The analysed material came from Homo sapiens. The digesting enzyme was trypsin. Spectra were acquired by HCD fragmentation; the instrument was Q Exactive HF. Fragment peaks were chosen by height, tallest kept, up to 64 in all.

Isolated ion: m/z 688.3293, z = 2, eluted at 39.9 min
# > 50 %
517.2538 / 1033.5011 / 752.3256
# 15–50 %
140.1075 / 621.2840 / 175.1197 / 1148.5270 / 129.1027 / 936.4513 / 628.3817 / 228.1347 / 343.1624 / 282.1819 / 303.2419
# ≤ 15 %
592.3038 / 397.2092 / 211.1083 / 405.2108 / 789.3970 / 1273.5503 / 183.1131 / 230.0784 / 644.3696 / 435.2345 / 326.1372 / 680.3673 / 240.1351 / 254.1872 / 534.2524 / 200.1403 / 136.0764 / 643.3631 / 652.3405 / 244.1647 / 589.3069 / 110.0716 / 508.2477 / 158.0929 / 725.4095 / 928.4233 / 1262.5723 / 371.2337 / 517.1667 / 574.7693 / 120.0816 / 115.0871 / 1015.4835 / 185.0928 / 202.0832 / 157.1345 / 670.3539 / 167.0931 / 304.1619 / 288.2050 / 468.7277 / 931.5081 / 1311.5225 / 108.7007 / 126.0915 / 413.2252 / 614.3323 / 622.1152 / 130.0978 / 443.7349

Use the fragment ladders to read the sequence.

The precursor, m/z 688.3293 with charge state 2+, has neutral mass 1374.644 Da.

With water plus a proton (19.018) as the starting point, the y ladder from the C-terminus reads:
y1 175.1197: +156.1019 = R
y2 304.1619: +129.0422 = E
y3 405.2108: +101.0489 = T
y4 534.2524: +129.0416 = E
y5 621.2840: +87.0316 = S
y6 752.3256: +131.0416 = M
y ion 936.4513: +184.1257 = possibly A + L/I (order not shown)
y ion 1033.5011: +97.0498 = P
y ion 1148.5270: +115.0259 = D
y ion 1262.5723: +114.0453 = N
Last y -> MH+ (whole peptide): 113.08 = L/I

The b ladder begins at 1.007 (a proton) and is read from the N-terminus:
b2 228.1347: +227.1274 = possibly A + R, or L/I + N, or Q + V (order not shown)
b3 343.1624: +115.0277 = D

What the steps support is LNDP[184.1257]MSETER; they leave the rest open. L stands for leucine or isoleucine, which have the same mass.

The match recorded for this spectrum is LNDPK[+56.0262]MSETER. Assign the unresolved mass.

K[+56.0262] accounts for the 184.1257 gap (calc. 184.121).
Peptide mass: 1374.645 Da (calculated).

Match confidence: very likely
Explained peaks: 517.25 = y8^2, 1033.50 = y8, 752.33 = y6, 621.28 = y5, 175.12 = y1, 1148.53 = y9, 936.45 = y7, 228.13 = b2, 343.16 = b3, 282.18 = int. PK[+56.0262], 397.21 = int. DPK[+56.0262], 211.11 = b2-NH3, 405.21 = y3, 230.08 = int. ND, 326.14 = b3-NH3, 254.19 = int. PK[+56.0262]-CO, 534.25 = y4, 200.14 = a2, 508.25 = y8-H2O^2, 158.09 = y1-NH3, 1262.57 = y10, 574.77 = y9^2, 1015.48 = y8-H2O, 202.08 = int. ND-CO, 304.16 = y2, 468.73 = y7^2, 413.23 = int. PK[+56.0262]M